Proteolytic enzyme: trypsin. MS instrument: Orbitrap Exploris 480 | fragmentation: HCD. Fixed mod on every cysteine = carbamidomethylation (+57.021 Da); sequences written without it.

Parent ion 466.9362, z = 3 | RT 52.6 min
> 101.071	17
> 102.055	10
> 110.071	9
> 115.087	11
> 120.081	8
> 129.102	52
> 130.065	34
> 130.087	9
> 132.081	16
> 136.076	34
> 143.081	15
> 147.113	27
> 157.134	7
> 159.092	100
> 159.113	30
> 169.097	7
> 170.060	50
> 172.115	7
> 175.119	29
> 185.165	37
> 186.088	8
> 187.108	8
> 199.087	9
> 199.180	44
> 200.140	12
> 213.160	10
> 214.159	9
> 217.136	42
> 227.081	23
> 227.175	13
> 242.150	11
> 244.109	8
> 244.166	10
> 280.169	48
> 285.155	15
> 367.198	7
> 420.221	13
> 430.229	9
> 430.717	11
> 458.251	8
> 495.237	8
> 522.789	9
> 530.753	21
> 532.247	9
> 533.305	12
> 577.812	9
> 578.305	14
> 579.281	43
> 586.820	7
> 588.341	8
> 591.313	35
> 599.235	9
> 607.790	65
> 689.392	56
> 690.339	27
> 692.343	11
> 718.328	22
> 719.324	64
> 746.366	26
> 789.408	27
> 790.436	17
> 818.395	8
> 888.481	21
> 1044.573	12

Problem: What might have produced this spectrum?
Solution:
1. ILQGVVVGDKNEK [99%]

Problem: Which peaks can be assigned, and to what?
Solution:
  147.113 y1
  690.339 y6
  789.408 y7
  888.481 y8
  1044.573 y10
  522.789 y10^2+
  586.820 y11^2+
  227.175 b2
  129.102 y1-H2O
  130.087 y1-NH3
  577.812 y11-H2O^2+
  578.305 y11-NH3^2+
  199.180 a2
  101.071 imm Q
  102.055 imm E